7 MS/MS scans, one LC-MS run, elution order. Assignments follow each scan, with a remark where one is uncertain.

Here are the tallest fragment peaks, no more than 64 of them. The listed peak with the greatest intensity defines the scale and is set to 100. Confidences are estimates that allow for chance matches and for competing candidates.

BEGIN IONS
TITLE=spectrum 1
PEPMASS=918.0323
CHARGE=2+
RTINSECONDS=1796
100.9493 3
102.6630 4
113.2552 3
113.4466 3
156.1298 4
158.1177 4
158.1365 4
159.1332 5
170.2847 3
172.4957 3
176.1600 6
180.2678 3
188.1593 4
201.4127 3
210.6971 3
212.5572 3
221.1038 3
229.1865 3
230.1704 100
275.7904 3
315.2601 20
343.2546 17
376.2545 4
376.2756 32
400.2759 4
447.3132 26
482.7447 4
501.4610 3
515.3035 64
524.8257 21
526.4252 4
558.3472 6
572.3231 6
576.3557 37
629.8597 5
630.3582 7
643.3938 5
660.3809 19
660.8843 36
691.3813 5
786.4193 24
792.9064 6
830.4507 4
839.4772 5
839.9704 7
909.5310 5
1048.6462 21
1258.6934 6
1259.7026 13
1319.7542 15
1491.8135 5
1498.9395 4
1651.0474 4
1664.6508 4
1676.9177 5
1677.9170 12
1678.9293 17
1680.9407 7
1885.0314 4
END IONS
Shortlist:
1. (tmt)-LGDGVDK(tmt)DEAK(tmt) isolated at M+1 - firm, 99%
Elemental formula: C71[13C]12H139N16[15N]3O26; Cleavages seen: 9 of 10; Neutral mass: 1834.050 Da (M+1 peak); Order not fixed by the main ion series: V5-D6
What each peak is: 376.2756 = y1, 447.3132 = y2, 576.3557 = y3, 691.3813 = y4, 1048.6462 = y5, 524.8257 = y5 2+, 1319.7542 = y8, 660.3809 = y8 2+, 1491.8135 = y10, 343.2546 = b1, 400.2759 = b2, 515.3035 = b3, 572.3231 = b4, 786.4193 = b6, 1258.6934 = b8, 629.8597 = b8 2+, 558.3472 = y3-H2O, 315.2601 = a1, 230.1704 = cleaved tag, 630.3582 = b8 2+ 13C, 660.8843 = y8 2+ 13C, 1259.7026 = b8 13C

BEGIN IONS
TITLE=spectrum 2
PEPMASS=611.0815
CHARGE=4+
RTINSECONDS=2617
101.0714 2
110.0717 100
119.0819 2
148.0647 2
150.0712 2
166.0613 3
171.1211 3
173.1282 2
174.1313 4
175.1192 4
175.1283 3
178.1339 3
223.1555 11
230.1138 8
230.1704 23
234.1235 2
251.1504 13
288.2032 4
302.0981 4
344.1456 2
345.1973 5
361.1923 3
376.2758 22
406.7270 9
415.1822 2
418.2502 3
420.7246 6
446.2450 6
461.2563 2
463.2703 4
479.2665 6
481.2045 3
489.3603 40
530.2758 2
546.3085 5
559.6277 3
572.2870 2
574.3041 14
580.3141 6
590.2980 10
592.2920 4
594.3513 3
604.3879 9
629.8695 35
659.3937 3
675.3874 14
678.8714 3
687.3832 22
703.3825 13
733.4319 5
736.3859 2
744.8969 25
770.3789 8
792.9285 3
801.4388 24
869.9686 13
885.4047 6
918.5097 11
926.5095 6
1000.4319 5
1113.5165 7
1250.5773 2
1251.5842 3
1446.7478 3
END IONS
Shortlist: not identified
Neutral mass: 2440.297 Da

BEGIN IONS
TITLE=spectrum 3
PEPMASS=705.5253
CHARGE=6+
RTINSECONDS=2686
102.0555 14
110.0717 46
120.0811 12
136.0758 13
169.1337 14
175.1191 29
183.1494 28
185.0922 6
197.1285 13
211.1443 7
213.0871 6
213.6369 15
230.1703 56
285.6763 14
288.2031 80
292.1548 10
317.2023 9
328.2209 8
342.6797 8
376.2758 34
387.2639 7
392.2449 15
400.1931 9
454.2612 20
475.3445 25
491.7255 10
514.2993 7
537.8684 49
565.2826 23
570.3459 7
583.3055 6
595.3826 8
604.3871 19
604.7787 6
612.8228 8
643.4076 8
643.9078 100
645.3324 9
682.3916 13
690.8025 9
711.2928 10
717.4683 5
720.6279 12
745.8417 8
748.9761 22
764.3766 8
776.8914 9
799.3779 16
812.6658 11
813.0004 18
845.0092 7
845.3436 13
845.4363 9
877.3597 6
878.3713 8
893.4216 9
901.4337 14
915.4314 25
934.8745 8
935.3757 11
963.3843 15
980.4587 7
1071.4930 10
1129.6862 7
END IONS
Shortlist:
1. (tmt)-SHETDGGSAHGDEEDDGPHFEPVVPLPDK(tmt)IEVK(tmt) isolated at M+1 - firm, 99%
Elemental formula: C176[13C]12H287N44[15N]3O63; Cleavages seen: 22 of 32; Neutral mass: 4227.108 Da (M+1 peak); Order not fixed by the main ion series: G6-A9, G11-D12, E13-D15, P18-H19, F20-E21, P25-L26
What each peak is: 376.2758 = y1, 475.3445 = y2, 604.3871 = y3, 717.4683 = y4, 537.8684 = y5 2+, 595.3826 = y6 2+, 643.9078 = y7 2+, 748.9761 = y9 2+, 317.2023 = b1, 454.2612 = b2, 583.3055 = b3, 292.1548 = b3 2+, 342.6797 = b4 2+, 799.3779 = b5, 400.1931 = b5 2+, 1071.4930 = b9, 604.7787 = b10 2+, 690.8025 = b12 2+, 877.3597 = b15 2+, 934.8745 = b16 2+, 963.3843 = b17 2+, 720.6279 = b19 3+, 812.6658 = b21 3+, 845.0092 = b22 3+, 491.7255 = b8-H2O 2+, 169.1337 = PV-CO internal, 183.1494 = PL-CO internal, 185.0922 = PD-CO internal, 197.1285 = PV internal, 211.1443 = PL internal, 213.0871 = PD internal, 570.3459 = PDK(tmt) internal, 102.0555 = immonium E, 110.0717 = immonium H, 120.0811 = immonium F, 230.1703 = cleaved tag, 813.0004 = b21 3+ 13C, 845.3436 = b22 3+ 13C, 935.3757 = b16 2+ 13C

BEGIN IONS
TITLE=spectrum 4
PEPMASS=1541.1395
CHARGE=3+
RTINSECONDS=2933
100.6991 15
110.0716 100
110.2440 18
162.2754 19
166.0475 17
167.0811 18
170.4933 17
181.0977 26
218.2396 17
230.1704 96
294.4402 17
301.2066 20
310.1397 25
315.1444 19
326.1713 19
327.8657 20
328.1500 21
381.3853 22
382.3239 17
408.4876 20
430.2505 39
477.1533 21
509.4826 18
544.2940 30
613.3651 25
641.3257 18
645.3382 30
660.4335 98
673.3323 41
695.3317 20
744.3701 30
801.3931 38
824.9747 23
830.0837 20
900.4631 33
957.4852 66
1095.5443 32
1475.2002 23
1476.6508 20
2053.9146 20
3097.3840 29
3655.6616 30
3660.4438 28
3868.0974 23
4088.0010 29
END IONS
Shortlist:
1. (tmt)-AENEAGVGHPSEPTEILSIEDPTSPPSPPLDLHVTDAGRK(tmt) isolated at M+3 - good, 90%
Elemental formula: C195[13C]8H323N51[15N]2O69; Cleavages seen: 10 of 39; Neutral mass: 4620.397 Da (M+3 peak); Order not fixed by the main ion series: H9-D31, L32-D36, A37-K40
What each peak is: 660.4335 = y4, 613.3651 = y9 2+, 301.2066 = b1, 430.2505 = b2, 544.2940 = b3, 673.3323 = b4, 744.3701 = b5, 801.3931 = b6, 900.4631 = b7, 957.4852 = b8, 695.3317 = b12-H2O 2+, 645.3382 = a4, 310.1397 = EPT-H2O internal, 326.1713 = PLD internal, 328.1500 = EPT internal, 110.0716 = immonium H, 230.1704 = cleaved tag

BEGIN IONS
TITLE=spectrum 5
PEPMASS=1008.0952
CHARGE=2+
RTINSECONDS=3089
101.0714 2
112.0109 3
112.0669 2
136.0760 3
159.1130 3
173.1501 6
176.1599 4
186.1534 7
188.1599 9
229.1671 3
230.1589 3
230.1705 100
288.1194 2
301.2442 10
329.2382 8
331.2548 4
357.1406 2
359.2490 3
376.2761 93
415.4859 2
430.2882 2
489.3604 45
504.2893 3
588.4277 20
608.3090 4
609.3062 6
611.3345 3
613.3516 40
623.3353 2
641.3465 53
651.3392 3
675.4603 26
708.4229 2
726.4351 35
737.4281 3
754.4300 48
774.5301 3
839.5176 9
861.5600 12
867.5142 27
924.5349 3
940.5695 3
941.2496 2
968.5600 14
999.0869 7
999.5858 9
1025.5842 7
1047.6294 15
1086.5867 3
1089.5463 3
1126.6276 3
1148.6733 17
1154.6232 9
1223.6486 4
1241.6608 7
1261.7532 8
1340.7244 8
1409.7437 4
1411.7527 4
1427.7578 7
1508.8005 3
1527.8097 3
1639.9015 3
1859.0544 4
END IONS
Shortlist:
1. (tmt)-VD(-h2o)QSILTGESVSVIK(tmt) - fair, 70%
2. (tmt)-VDQS(-h2o)ILTGESVSVIK(tmt) - speculative, 20%
Neutral mass: 2014.176 Da
What each peak is (best match): 376.2761 = y1, 489.3604 = y2, 588.4277 = y3, 675.4603 = y4, 774.5301 = y5, 861.5600 = y6, 1047.6294 = y8, 1148.6733 = y9, 1261.7532 = y10, 329.2382 = b1, 641.3465 = b4, 754.4300 = b5, 867.5142 = b6, 968.5600 = b7, 1025.5842 = b8, 1154.6232 = b9, 1241.6608 = b10, 1340.7244 = b11, 1427.7578 = b12, 1639.9015 = b14, 359.2490 = y1-NH3, 623.3353 = b4-H2O, 1223.6486 = b10-H2O, 1409.7437 = b12-H2O, 301.2442 = a1, 613.3516 = a4, 726.4351 = a5, 839.5176 = a6, 940.5695 = a7, 1126.6276 = a9, 999.0869 = precursor-H2O 2+, 999.5858 = precursor-NH3 2+, 288.1194 = TGE internal, 101.0714 = immonium Q, 230.1705 = cleaved tag

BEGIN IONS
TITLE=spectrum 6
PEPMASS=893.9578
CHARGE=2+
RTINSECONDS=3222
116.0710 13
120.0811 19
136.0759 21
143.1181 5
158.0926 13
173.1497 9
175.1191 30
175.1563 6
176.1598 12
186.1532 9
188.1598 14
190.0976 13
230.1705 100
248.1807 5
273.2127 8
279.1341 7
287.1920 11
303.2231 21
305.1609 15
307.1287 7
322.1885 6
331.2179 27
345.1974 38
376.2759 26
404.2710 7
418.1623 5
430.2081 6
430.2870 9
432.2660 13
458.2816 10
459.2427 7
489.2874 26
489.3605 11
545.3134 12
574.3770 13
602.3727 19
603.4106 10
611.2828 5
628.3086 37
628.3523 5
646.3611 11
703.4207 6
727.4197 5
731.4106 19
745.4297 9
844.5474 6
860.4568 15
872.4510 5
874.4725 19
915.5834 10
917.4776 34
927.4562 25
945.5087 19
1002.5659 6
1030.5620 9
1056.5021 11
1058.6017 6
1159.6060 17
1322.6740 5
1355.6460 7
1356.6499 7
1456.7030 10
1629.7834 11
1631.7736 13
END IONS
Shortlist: no peptide assigned
Neutral mass: 1785.901 Da

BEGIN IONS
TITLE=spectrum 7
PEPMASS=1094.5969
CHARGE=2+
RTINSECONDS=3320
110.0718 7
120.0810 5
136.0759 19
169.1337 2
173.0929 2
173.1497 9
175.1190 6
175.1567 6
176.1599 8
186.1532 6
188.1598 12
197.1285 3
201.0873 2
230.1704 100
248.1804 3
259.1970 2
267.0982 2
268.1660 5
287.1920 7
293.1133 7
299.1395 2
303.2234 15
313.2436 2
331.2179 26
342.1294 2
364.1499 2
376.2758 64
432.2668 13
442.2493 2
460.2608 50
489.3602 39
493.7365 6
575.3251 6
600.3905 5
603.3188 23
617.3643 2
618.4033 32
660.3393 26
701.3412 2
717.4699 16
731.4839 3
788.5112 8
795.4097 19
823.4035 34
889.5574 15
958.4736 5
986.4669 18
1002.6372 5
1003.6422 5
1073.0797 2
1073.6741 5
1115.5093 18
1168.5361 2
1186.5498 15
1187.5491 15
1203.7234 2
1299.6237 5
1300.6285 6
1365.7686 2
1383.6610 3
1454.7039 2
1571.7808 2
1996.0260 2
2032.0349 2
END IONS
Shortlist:
1. (tmt)-TEE(me)GYYEAITAVELK(tmt) - good, 90%
Elemental formula: C94[13C]8H160N18[15N]2O32; Cleavages seen: 14 of 14; Neutral mass: 2187.179 Da; Order not fixed by the main ion series: none
What each peak is: 376.2758 = y1, 489.3602 = y2, 618.4033 = y3, 717.4699 = y4, 788.5112 = y5, 889.5574 = y6, 1002.6372 = y7, 1073.6741 = y8, 331.2179 = b1, 460.2608 = b2, 603.3188 = b3, 660.3393 = b4, 823.4035 = b5, 986.4669 = b6, 1115.5093 = b7, 1186.5498 = b8, 1299.6237 = b9, 600.3905 = y3-H2O, 442.2493 = b2-H2O, 1168.5361 = b8-H2O, 303.2234 = a1, 432.2668 = a2, 575.3251 = a3, 795.4097 = a5, 958.4736 = a6, 173.0929 = TA internal, 201.0873 = E(me)G internal, 293.1133 = YE internal, 364.1499 = E(me)GY internal, 136.0759 = immonium Y, 230.1704 = cleaved tag, 1003.6422 = y7 13C, 1187.5491 = b8 13C, 1300.6285 = b9 13C

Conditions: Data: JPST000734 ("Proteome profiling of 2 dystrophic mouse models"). Sampled organism(s): Mus musculus. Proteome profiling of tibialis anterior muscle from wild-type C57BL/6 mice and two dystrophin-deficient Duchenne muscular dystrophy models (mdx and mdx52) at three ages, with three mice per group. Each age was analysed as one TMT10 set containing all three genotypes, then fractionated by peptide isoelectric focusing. Experimental condition: strain: C57BL/6 background; material: tibialis anterior muscle; health: mixed: healthy and Duchenne muscular dystrophy models; time: 80 weeks of age; multiplexed genotypes: wild type, mdx, mdx52 (3 mice each); fraction: IEF fraction 33. Enzyme used for proteolysis: trypsin. Fragment spectra were generated by HCD and measured on Q Exactive.